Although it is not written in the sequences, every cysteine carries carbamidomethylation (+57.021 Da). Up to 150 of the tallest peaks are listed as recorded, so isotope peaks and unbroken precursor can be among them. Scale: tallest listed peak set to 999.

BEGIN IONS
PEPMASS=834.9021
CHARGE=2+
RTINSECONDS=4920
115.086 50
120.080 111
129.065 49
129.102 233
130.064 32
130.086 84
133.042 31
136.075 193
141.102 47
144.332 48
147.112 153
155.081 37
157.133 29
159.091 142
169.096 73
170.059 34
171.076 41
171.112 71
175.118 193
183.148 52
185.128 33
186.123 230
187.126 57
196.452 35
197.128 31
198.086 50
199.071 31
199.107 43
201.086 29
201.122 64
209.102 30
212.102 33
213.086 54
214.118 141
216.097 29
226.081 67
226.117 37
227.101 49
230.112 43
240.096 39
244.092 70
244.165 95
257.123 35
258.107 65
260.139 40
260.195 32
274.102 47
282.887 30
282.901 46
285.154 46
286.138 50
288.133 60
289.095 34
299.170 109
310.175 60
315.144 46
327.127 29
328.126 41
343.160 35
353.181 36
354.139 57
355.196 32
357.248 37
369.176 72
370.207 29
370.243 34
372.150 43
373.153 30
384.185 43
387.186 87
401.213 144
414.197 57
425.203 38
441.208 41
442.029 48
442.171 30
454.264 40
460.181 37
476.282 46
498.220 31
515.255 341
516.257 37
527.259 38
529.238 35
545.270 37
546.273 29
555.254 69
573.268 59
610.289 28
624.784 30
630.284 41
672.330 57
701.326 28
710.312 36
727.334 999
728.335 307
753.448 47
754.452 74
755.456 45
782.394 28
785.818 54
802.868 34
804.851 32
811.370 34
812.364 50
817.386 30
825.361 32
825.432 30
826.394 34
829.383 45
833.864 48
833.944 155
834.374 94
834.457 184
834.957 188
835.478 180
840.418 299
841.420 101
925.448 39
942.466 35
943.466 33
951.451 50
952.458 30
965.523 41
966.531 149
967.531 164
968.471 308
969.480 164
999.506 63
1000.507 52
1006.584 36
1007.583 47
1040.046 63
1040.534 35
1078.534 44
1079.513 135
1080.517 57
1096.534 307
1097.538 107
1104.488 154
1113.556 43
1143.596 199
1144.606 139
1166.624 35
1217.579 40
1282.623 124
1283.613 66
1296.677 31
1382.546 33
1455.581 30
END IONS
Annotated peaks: 175.12 -> y1, 401.21 -> y3, 515.26 -> y4, 630.28 -> y5, 727.33 -> y6, 840.42 -> y7, 968.47 -> y8, 1096.53 -> y9, 1282.62 -> y10, 171.11 -> b2, 286.14 -> b3, 387.19 -> b4, 573.27 -> b5, 701.33 -> b6, 829.38 -> b7, 942.47 -> b8, 384.19 -> y3-NH3, 710.31 -> y6-NH3, 951.45 -> y8-NH3, 1079.51 -> y9-NH3, 369.18 -> b4-H2O, 555.25 -> b5-H2O, 811.37 -> b7-H2O, 545.27 -> a5, 826.39 -> parent-NH3++, 199.11 -> int PE-CO, 212.10 -> int NP, 213.09 -> int PD, 227.10 -> int PE, 257.12 -> int QQ, 260.14 -> int TW-CO, 274.10 -> int GDT, 288.13 -> int TW, 315.14 -> int WQ, 327.13 -> int PDN, 370.21 -> int QQL, 460.18 -> int GDTW, 159.09 -> imm. W, 516.26 -> y4 iso1, 728.34 -> y6 iso1, 841.42 -> y7 iso1, 943.47 -> b8 iso1, 952.46 -> y8-NH3 iso1, 969.48 -> y8 iso1, 1080.52 -> y9-NH3 iso1, 1097.54 -> y9 iso1
Proposed peptide: LGDTWQQLPDNPER
Confidence: 99%
Modifications: none
Bonds covered: 11 of 13
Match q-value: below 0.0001
Organism: Sparus aurata
Observed mass: 1667.790 Da

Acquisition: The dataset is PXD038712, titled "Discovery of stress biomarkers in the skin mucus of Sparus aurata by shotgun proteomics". organism=Sparus aurata. Experimental condition: material: skin mucus; treatment: hypoxia. The peptides come from proteins digested with trypsin. The instrument in this experiment was Q Exactive.